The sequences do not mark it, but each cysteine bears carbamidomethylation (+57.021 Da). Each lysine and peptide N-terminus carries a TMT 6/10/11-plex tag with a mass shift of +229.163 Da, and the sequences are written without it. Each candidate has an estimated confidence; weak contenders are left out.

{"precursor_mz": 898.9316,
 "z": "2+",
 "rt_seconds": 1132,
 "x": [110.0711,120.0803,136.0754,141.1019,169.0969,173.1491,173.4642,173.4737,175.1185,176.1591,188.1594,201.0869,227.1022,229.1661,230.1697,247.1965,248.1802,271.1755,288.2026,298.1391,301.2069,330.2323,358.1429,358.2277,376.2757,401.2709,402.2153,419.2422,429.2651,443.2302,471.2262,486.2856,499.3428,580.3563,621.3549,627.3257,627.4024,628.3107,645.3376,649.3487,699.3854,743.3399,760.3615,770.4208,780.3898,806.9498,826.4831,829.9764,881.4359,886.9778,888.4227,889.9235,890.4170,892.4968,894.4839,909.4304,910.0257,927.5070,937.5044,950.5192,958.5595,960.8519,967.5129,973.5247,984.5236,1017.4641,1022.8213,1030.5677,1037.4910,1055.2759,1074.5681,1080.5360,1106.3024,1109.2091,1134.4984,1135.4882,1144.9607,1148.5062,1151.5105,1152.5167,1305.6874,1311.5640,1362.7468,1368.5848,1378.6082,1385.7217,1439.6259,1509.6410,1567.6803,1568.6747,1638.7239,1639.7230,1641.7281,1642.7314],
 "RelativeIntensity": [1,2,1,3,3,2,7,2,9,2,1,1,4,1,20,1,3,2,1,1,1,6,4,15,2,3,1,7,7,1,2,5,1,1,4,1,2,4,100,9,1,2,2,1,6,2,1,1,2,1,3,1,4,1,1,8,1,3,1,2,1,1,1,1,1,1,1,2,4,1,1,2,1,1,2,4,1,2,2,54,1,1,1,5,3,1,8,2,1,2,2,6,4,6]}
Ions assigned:
175.12: y1
288.20: y2
419.24: y3
645.34: y5
760.36: y6
888.42: y7
1017.46: y8
1148.51: y9
1311.56: y10
1368.58: y11
1439.63: y12
358.23: b1
429.27: b2
486.29: b3
649.35: b4
780.39: b5
909.43: b6
1037.49: b7
1152.52: b8
1378.61: b10
1509.64: b11
271.18: y2-NH3
402.22: y3-NH3
627.33: y5-H2O
628.31: y5-NH3
743.34: y6-NH3
1134.50: b8-H2O
1135.49: b8-NH3
330.23: a1
401.27: a2
621.35: a4
881.44: a6
889.92: p-H2O²⁺
890.42: p-NH3²⁺
227.10: int PE
358.14: int PEM
471.23: int PEMI
136.08: immonium Y
230.17: tag ion
Proposed sequence: QAGYMEQDPEMIR 99%
PTMs: only the fixed ones; Calculated mass: 1795.8436 Da; Precursor error: +2.8 ppm; Explained intensity: 76%; Protein match: DNA damage-inducible protein 1 (CTHT_0029630, G0S8E8); Residues: 188-200; Neutral mass: 1795.849 Da; Residues the ladder does not order: P9-E10

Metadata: The biological source of the sample is Thermochaetoides thermophila. Protein cleavage by trypsin. Recorded with HCD fragmentation (instrument: Q Exactive Plus).